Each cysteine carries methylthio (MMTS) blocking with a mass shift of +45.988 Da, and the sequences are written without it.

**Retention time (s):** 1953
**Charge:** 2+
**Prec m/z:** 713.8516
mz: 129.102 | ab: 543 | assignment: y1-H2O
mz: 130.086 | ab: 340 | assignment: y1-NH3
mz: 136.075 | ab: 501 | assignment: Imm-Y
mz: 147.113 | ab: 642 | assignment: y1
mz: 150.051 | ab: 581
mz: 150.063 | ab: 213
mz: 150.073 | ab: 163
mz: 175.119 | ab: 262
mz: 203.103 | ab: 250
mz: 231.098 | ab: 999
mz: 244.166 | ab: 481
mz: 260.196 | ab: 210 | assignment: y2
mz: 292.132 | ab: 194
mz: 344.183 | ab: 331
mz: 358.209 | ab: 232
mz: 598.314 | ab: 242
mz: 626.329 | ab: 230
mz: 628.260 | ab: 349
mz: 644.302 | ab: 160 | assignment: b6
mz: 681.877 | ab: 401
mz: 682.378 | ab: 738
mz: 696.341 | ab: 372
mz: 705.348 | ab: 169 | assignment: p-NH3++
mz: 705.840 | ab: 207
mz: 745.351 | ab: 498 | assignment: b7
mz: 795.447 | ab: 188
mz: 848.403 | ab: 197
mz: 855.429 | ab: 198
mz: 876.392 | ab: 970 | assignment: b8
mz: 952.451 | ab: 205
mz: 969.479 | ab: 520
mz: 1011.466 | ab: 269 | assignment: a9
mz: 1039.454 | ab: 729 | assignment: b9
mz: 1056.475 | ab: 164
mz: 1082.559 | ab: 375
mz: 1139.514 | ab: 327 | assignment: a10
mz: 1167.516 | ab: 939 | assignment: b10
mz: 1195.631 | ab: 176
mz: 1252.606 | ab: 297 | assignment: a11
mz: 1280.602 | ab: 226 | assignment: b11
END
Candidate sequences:
1. SRAEAETMYQIK (0.99)
PTMs: none; Monoisotopic mass: 1425.6922 Da; Intensity explained: 45%; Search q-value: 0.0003; Taxon: Mus musculus; Order taken from the database: S1-E6

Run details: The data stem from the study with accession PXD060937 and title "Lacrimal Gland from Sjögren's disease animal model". Organism(s): Mus musculus. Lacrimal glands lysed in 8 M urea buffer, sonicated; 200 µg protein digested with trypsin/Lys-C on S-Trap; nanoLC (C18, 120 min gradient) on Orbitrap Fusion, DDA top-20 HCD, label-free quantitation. Digest: trypsin. The spectra come from Orbitrap Fusion ETD, and fragmentation was by HCD.